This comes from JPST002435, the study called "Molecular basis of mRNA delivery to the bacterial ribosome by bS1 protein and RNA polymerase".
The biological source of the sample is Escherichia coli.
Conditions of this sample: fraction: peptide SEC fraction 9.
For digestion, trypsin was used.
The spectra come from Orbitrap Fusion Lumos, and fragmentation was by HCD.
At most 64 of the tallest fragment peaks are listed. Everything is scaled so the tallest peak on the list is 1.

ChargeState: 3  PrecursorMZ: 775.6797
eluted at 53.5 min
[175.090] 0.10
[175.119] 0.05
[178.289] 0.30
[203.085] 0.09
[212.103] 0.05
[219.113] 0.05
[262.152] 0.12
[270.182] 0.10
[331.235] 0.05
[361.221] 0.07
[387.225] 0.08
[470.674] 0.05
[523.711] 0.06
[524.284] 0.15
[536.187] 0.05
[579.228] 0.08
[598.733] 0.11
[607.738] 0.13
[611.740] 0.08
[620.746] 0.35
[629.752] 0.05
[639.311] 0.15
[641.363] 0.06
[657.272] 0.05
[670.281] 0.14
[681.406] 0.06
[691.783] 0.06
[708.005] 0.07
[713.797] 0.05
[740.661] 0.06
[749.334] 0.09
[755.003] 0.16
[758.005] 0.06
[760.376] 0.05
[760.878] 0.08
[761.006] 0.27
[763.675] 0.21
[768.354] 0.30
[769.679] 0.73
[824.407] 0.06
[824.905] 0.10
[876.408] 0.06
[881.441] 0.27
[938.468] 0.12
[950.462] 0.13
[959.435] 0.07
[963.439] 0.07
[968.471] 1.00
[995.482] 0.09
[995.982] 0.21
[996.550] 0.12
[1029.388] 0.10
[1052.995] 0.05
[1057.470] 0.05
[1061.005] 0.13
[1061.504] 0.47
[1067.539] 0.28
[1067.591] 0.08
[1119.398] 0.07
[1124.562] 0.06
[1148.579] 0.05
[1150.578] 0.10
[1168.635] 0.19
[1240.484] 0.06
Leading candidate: FASTHTDSSAQTVSLEDYVSR with an aluminium ion in place of three protons (+23.958 Da); the site is not settled (highly likely, 90%)
Protein: Chaperone protein HtpG (htpG, P0A6Z5) | Residues: 402-422 | Organism: Escherichia coli | Precursor neutral mass: 2324.017 Da
Peak annotations: 175.119 y1; 219.113 b2; 262.152 y2; 361.221 y3; 470.674 b9-H2O^2; 524.284 y4; 579.228 b11^2; 620.746 b12-H2O^2; 629.752 b12^2; 639.311 y5; 670.281 b13-H2O^2; 713.797 b14-H2O^2; 768.354 y6; 769.679 prec-H2O^3; 881.441 y7; 950.462 y8-H2O; 968.471 y8; 1029.388 b10; 1067.539 y9; 1150.578 y10-H2O; 1240.484 b12-H2O